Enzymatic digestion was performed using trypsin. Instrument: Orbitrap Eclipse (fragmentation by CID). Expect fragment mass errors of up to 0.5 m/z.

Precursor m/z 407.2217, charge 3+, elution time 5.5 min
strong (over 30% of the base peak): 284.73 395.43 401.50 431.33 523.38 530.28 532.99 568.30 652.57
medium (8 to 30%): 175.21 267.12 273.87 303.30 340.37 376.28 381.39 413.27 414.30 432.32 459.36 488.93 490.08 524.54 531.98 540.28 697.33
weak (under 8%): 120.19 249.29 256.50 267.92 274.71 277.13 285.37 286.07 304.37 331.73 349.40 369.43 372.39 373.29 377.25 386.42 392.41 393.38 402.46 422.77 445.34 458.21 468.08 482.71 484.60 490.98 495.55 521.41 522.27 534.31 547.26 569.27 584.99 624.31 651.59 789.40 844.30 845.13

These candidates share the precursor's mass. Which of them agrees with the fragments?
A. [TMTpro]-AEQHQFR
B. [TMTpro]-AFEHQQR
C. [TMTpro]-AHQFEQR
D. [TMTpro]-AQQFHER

B fits best.

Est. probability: 0.99
What each peak is: Imm-F (120.19), y1 (175.21), y4^2 (284.73), y2 (303.30), y5-H2O^2 (340.37), y5^2 (349.40), b1 (376.28), b1 iso1 (377.25), b4^2 (395.43), parent-H2O^3 (401.50), y3-H2O (413.27), y6^2 (422.77), y3 (431.33), y3 iso1 (432.32), b5^2 (459.36), b2 or b6^2 (523.38), y4 (568.30), y4 iso1 (569.27), b3 (652.57), y5 (697.33), b4 (789.40)